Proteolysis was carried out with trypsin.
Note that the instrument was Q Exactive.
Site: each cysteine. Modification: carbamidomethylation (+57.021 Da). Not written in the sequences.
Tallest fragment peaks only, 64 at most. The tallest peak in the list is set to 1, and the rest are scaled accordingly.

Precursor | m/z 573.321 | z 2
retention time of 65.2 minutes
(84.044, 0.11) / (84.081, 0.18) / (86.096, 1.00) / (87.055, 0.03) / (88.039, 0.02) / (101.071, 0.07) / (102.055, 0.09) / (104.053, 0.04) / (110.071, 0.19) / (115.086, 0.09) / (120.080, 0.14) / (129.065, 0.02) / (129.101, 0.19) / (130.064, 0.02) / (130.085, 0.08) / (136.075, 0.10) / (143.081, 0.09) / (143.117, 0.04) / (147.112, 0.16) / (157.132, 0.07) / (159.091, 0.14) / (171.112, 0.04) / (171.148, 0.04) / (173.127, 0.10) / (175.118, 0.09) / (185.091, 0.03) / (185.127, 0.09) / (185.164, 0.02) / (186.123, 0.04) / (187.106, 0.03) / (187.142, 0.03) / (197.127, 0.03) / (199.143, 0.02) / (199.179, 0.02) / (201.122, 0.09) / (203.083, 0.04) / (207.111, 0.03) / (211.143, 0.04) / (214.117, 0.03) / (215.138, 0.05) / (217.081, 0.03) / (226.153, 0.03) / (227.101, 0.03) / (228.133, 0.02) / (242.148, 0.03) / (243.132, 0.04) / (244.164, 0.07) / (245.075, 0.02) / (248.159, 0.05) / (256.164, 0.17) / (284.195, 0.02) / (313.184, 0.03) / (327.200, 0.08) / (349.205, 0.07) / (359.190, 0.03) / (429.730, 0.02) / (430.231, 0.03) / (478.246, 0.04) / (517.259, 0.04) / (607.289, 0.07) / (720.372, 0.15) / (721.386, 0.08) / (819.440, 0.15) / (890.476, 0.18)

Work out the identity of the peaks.
147.112 y1; 248.159 y2; 349.205 y3; 478.246 y4; 607.289 y5; 720.372 y6; 819.440 y7; 890.476 y8; 143.081 b2; 256.164 b3; 327.200 b4; 129.101 y1-H2O; 130.085 y1-NH3; 115.086 a2; 143.117 internal-AV-CO; 157.132 internal-AI-CO; 171.112 internal-AV; 185.127 internal-AI; 215.138 internal-LE-CO; 243.132 internal-LE; 284.195 internal-IAV; 84.044 Imm-E-H2O; 84.081 Imm-K-NH3; 86.096 Imm-L/I; 102.055 Imm-E

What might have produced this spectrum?
* AAIAVLEETTK (almost certain, 99%)

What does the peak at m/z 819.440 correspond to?
For m/z 819.440, the assignment is y7: the last 7 residues (VLEETTK), charge 1+.

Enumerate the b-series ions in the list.
b2, b3 and b4.